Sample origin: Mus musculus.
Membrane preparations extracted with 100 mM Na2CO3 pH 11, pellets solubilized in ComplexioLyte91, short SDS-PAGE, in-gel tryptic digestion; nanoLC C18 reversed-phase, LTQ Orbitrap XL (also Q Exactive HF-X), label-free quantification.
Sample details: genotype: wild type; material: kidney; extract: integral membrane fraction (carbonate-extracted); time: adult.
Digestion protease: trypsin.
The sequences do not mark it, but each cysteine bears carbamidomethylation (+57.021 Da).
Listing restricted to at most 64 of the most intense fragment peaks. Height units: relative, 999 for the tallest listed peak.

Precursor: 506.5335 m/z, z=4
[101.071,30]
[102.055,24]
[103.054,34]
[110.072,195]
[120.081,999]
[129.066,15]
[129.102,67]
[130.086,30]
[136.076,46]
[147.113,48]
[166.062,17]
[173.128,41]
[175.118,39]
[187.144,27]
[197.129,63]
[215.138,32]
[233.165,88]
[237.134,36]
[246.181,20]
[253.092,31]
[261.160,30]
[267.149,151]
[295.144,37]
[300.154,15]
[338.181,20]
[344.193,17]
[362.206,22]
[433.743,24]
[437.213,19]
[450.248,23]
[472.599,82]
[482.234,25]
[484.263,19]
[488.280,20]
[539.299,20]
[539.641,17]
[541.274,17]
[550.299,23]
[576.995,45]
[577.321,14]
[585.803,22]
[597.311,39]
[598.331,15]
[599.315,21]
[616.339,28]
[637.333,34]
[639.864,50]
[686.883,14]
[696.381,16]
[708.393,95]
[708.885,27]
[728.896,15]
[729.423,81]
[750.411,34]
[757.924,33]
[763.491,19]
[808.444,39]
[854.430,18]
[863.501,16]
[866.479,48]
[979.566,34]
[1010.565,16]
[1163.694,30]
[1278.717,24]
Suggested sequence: FFLTVHDAILHLQNQVK (confidence 99%)
Elemental formula: C95H147N25O24; Calculated monoisotopic mass: 2022.1051 Da; Precursor error: -0.1 ppm; Explained intensity: 81%; Backbone bonds with an ion: 13 of 16; From protein: Pendrin (Slc26a4, Q9R155); Precursor neutral mass: 2022.105 Da
Assigned peaks: 147.113 y1, 246.181 y2, 488.280 y4, 616.339 y5, 729.423 y6, 866.479 y7, 433.743 y7++, 979.566 y8, 1163.694 y10, 1278.717 y11, 639.864 y11++, 708.393 y12++, 472.599 y12+++, 757.924 y13++, 808.444 y14++, 539.299 y14+++, 576.995 y15+++, 295.144 b2, 129.102 y1-H2O, 130.086 y1-NH3, 599.315 y5-NH3, 267.149 a2, 187.144 int(LT-CO), 197.129 int(LT-H2O), 215.138 int(LT), 233.165 int(FL-CO), 237.134 int(VH), 253.092 int(HD), 261.160 int(FL), 300.154 int(DAI), 338.181 int(TVH), 344.193 int(FLT-H2O), 362.206 int(FLT), 437.213 int(HDAI), 101.071 immonium Q, 110.072 immonium H, 120.081 immonium F